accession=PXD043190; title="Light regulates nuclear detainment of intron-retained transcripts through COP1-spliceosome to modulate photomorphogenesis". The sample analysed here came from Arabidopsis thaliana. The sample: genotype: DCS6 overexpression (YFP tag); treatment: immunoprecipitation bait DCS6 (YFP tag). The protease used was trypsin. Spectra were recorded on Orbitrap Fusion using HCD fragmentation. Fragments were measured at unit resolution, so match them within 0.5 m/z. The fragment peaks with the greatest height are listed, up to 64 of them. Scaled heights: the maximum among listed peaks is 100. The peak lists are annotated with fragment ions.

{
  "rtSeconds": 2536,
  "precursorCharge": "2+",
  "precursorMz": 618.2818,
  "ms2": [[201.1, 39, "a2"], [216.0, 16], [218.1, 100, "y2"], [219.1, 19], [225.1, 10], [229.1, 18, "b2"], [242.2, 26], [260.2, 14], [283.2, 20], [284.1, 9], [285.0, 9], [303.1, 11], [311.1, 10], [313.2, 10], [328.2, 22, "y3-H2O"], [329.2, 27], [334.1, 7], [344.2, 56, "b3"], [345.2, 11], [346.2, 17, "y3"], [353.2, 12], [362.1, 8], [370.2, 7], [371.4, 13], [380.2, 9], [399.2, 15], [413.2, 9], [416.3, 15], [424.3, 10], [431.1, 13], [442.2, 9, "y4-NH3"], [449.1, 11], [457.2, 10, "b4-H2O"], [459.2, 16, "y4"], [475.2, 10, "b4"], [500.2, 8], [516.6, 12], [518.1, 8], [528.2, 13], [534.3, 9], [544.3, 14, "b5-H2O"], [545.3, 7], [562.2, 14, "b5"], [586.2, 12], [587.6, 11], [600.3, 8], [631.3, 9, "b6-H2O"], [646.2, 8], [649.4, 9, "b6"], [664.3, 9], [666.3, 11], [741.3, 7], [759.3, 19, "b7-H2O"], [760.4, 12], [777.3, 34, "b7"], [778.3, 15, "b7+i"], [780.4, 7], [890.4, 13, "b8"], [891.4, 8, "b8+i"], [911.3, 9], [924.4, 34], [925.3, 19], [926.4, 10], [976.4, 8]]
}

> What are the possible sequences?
{"IDDMSSQLQAQ": "secure, 99%"}

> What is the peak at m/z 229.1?
m/z: 229.1 | Ion: b2 | Description: the first 2 residues (ID), charge 1+